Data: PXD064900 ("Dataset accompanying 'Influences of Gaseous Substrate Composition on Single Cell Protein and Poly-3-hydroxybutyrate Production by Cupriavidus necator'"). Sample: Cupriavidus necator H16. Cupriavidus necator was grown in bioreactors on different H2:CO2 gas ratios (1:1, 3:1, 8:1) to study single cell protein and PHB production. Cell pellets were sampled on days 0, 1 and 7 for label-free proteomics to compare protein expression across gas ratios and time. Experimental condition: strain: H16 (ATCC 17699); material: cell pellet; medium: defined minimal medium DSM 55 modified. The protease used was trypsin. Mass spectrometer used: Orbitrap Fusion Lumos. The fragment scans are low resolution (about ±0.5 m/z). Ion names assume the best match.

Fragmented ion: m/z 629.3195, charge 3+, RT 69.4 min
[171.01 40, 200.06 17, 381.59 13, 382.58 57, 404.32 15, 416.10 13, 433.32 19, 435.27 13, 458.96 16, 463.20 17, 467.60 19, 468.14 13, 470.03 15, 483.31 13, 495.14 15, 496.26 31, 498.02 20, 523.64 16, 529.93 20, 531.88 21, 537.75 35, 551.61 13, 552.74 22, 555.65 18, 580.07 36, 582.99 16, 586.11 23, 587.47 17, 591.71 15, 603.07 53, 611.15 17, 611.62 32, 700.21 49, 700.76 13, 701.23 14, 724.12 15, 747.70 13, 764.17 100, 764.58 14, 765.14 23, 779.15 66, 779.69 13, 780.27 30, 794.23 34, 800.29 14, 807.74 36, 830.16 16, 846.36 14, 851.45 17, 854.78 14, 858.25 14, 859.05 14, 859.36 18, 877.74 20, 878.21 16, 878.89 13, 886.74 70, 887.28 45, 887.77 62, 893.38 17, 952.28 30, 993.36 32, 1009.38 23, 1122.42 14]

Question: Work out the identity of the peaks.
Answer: y_4 (580.07); y_6 +PS (764.17); y_6 2+ (382.58); y_8 +ND (993.36); y_10 2+ +VI (603.07); y_13 2+ +PVR (779.15); y_14 2+ +G (807.74); y_15 2+ +T (858.25); y_16 2+ +G (886.74); b_2 +IG (171.01); b_9 (893.38); b_11 +ND (1122.42); b_8-H2O 2+ (381.59); b_10-H2O 2+ (495.14); b_11-H2O 2+ (552.74)

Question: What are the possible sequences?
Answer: IGTGPVRVINDPSEM[Oxidation]ER
Conf.: 0.99

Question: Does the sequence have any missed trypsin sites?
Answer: missed=1; after R7.

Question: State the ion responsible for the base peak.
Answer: m/z 764.17: y_6, the last 6 residues (PSEMER), charge 1+.